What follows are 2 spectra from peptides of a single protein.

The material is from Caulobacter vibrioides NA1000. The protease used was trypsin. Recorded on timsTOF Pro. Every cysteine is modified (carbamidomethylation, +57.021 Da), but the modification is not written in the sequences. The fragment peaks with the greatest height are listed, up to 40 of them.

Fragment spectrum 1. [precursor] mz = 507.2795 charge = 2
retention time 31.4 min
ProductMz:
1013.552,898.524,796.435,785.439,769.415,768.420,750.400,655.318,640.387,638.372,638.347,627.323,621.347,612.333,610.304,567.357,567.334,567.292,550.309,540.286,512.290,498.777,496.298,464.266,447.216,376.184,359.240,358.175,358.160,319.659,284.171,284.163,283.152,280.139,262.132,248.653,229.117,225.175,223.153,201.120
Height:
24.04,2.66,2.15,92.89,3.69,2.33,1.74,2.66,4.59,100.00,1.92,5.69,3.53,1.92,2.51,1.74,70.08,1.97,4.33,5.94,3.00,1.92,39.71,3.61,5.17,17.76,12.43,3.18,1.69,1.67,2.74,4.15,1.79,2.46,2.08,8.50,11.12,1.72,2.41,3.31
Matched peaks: {"y3+ +LAR": 359.240, "y4+ +H": 496.298, "y4++": 248.653, "y5+ +A": 567.334, "y5++": 284.171, "y6+ +A": 638.372, "y7+ +F": 785.439, "y8+ +L": 898.524, "b2+ +DL": 229.117, "b3+ +F": 376.184, "b6+ +AAH": 655.318, "y5-NH3+": 550.309, "y6-NH3+": 621.347, "y7-NH3+": 768.420, "b3-H2O+": 358.175, "a6+": 627.323, "prec+": 1013.552, "internal-AAH": 280.139}
Match: DLFAAHLAR (99%)

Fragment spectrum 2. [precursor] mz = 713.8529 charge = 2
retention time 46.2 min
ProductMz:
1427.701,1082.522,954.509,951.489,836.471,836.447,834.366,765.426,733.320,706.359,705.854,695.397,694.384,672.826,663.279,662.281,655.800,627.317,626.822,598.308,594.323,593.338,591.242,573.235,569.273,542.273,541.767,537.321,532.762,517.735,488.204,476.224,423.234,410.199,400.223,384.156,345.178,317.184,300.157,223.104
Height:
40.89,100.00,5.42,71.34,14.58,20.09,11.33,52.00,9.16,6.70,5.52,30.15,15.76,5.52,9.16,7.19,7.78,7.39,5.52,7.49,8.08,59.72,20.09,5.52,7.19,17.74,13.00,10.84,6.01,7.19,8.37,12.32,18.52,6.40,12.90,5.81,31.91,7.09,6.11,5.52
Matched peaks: {"y3+ +FTR": 423.234, "y5+ +GL": 593.338, "y6+ +T": 694.384, "y7+ +A": 765.426, "y8+ +A": 836.471, "y9+ +D": 951.489, "y10+ +M": 1082.522, "y10++": 541.767, "y11++ +L": 598.308, "y12++ +G": 626.822, "b4+": 345.178, "b5+ +M": 476.224, "b6+ +D": 591.242, "b7+ +A": 662.281, "b8+ +A": 733.320, "b9+ +T": 834.366, "y10-H2O++": 532.762, "b6-H2O+": 573.235, "a4+": 317.184}
Match: SSGLMDAATGLFTR (99%)

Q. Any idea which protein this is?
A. Cyclic di-GMP effector protein PopA (popA, A0A0H3C8I4).

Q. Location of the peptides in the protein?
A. SSGLMDAATGLFTR (285-298), DLFAAHLAR (299-307).

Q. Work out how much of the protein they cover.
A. A total of 23 of 441 residues (5%).